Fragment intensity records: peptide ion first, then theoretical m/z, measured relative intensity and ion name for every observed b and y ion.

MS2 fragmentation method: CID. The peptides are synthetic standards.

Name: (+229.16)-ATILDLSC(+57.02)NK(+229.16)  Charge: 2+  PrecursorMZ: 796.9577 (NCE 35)
1292.708 21 = y9
1217.640 7 = b9
1191.661 14 = y8
1103.597 3 = b8
1078.576 40 = y7
965.492 38 = y6
943.566 10 = b7
856.534 18 = b6
850.465 93 = y5
743.450 100 = b5
737.381 30 = y4
650.349 14 = y3
646.858 2 = y9++
628.423 21 = b4
515.339 24 = b3
490.319 8 = y2
402.255 19 = b2
376.276 8 = y1
301.207 10 = b1

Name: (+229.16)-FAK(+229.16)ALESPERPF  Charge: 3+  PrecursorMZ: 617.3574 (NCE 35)
1205.729 4 = b7
1118.697 4 = b6
1045.531 9 = y9
989.655 2 = b5
974.494 9 = y8
876.571 2 = b4
861.410 27 = y7
842.993 9 = b11++
805.534 4 = b3
794.467 12 = b10++
737.417 41 = y11++
732.367 57 = y6
716.416 89 = b9++
701.898 14 = y10++
651.895 2 = b8++
645.336 18 = y5
603.368 48 = b7++
559.852 100 = b6++
548.283 5 = y4
523.269 5 = y9++
495.331 54 = b5++
487.751 4 = y8++
448.276 7 = b2
438.789 39 = b4++
419.240 18 = y3
403.270 32 = b3++
377.239 11 = b1
366.687 11 = y6++
323.171 4 = y5++
263.139 20 = y2

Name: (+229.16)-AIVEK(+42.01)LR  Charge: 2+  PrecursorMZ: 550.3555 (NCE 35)
925.592 50 = b6
812.508 100 = b5
799.504 70 = y6
686.420 66 = y5
642.402 90 = b4
587.351 24 = y4
513.360 60 = b3
463.300 2 = b6++
458.309 73 = y3
414.291 59 = b2
406.758 10 = b5++
400.255 2 = y6++
301.207 58 = b1
288.203 5 = y2
175.119 28 = y1

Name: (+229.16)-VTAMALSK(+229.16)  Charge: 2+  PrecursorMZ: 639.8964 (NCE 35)
950.554 100 = y7
903.517 31 = b7
849.507 33 = y6
816.485 33 = b6
778.469 49 = y5
703.401 39 = b5
647.429 41 = y4
632.364 33 = b4
576.392 51 = y3
501.323 47 = b3
475.781 6 = y7++
463.308 51 = y2
430.286 29 = b2
376.276 71 = y1
329.239 37 = b1

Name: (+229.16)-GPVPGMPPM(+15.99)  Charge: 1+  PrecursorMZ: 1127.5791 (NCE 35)
962.533 14 = b8
865.480 4 = b7
841.395 4 = y8
768.428 100 = b6
645.273 15 = y6
637.387 23 = b5
491.199 1 = y4
483.313 29 = b3
360.159 4 = y3

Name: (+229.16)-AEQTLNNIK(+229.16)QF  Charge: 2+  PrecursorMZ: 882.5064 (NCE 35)
1470.868 2 = b9
1463.806 15 = y10
1334.763 23 = y9
1206.704 26 = y8
1113.610 36 = b8
1105.657 25 = y7
1000.526 33 = b7
992.573 40 = y6
886.483 11 = b6
799.967 100 = b10++
772.440 24 = b5
764.487 17 = y4
735.938 89 = b9++
659.356 26 = b4
651.403 45 = y3
558.308 23 = b3
430.250 27 = b2
301.207 10 = b1

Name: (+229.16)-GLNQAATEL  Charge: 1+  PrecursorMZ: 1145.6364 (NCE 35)
1014.542 100 = b8
885.499 48 = b7
859.452 2 = y8
784.451 62 = b6
746.368 2 = y7
713.414 53 = b5
642.377 37 = b4
514.319 21 = b3
400.276 6 = b2

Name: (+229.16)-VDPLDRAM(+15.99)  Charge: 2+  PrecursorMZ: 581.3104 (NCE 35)
996.568 3 = b7
833.382 6 = y7
769.429 23 = b5
718.355 78 = y6
654.402 25 = b4
541.318 1 = b3
508.218 10 = y4
498.787 12 = b7++
463.269 9 = b6++
444.266 100 = b2
393.191 11 = y3
329.239 11 = b1
237.090 2 = y2

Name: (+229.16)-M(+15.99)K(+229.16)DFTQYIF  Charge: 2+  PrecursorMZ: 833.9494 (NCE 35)
1097.607 2 = b5
849.490 9 = b3
751.410 93 = b8++
734.464 2 = b2
694.868 100 = b7++
613.336 26 = b6++
549.307 2 = b5++
377.206 2 = b1

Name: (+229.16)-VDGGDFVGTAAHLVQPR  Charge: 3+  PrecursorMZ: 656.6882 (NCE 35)
1219.616 22 = b11
1148.653 7 = y11
1077.541 3 = b9
1049.585 20 = y10
992.564 5 = y9
976.494 11 = b8
919.472 22 = b7
897.473 3 = b16++
891.516 18 = y8
848.946 35 = b15++
820.479 100 = y7
784.917 32 = b14++
762.900 9 = y15++
749.442 60 = y6
735.383 42 = b13++
678.841 43 = b12++
673.335 38 = b5
648.365 8 = y12++
612.383 49 = y5
558.308 2 = b4
525.296 16 = y10++
501.287 3 = b3
499.299 55 = y4
496.785 6 = y9++
446.262 7 = y8++
444.266 11 = b2
400.230 15 = y3
375.224 24 = y6++
329.239 3 = b1
272.172 11 = y2